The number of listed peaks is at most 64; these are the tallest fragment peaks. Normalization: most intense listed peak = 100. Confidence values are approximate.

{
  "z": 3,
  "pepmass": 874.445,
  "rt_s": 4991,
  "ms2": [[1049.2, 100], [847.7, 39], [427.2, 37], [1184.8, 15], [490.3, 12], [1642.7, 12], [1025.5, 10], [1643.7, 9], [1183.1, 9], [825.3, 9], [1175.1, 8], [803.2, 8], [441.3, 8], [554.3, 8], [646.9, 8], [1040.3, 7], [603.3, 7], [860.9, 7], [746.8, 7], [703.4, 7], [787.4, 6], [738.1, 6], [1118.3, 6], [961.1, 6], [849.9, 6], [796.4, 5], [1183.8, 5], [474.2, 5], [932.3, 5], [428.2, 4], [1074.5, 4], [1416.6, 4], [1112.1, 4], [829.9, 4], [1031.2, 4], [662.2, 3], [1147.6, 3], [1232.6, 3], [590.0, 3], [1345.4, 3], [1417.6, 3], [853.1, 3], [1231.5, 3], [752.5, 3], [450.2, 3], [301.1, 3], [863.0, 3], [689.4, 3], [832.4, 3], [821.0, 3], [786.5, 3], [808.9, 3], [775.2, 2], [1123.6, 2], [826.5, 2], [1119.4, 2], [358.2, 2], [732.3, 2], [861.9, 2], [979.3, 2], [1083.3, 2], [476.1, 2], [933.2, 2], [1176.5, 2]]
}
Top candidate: (tmt)-AGS(ph)PK(tmt)PEANLSVEAEEIGER (0.99)
Modifications: a TMT 6/10/11-plex tag on the N-terminus, phosphorylation on S3 and a TMT 6/10/11-plex tag on K5
Backbone bonds with an ion: 13 of 19
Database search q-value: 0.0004
Protein: InaD-like protein (Patj, Q63ZW7)
Precursor neutral mass: 2620.313 Da
Stretches of unproven order: P4-K5, P6-E7, I17-R20
Peak labels: 301.1 -> b1, 358.2 -> b2, 427.2 -> b3-H3PO4, 428.2 -> b3-H3PO4 13C, 441.3 -> b5-H3PO4++, 474.2 -> y4, 490.3 -> b5++, 554.3 -> b7-H3PO4++, 590.0 -> b8-H3PO4++, 646.9 -> b9-H3PO4++, 703.4 -> b10-H3PO4++, 732.3 -> y6, 746.8 -> b11-H3PO4++, 752.5 -> b10++, 796.4 -> b12-H3PO4++, 803.2 -> y7, 860.9 -> b13-H3PO4++, 932.3 -> y8, 933.2 -> y8 13C, 961.1 -> b15-H3PO4++, 979.3 -> b5, 1025.5 -> b16-H3PO4++, 1031.2 -> y9, 1049.2 -> y17++, 1074.5 -> b16++, 1112.1 -> y19-H3PO4++, 1118.3 -> y10, 1119.4 -> y10 13C, 1175.1 -> b19-H3PO4++, 1231.5 -> y11, 1345.4 -> y12, 1416.6 -> y13, 1417.6 -> y13 13C, 1642.7 -> y15, 1643.7 -> y15 13C

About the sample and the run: The biological material was derived from Mus musculus. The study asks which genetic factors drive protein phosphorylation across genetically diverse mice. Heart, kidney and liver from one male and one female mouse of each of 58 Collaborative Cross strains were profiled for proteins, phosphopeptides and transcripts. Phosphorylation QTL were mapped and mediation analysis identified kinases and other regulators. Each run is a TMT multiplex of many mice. Experimental condition: strain: Collaborative Cross strains (mixed in multiplex); material: liver; treatment: fasted 6 hours; extract: Fe-NTA phosphopeptide enrichment; multiplexed samples: male and female mice of 58 Collaborative Cross strains plus pooled reference. The sample was digested using trypsin. Method used for fragmentation: CID. The fragment scans are low resolution (about ±0.5 m/z).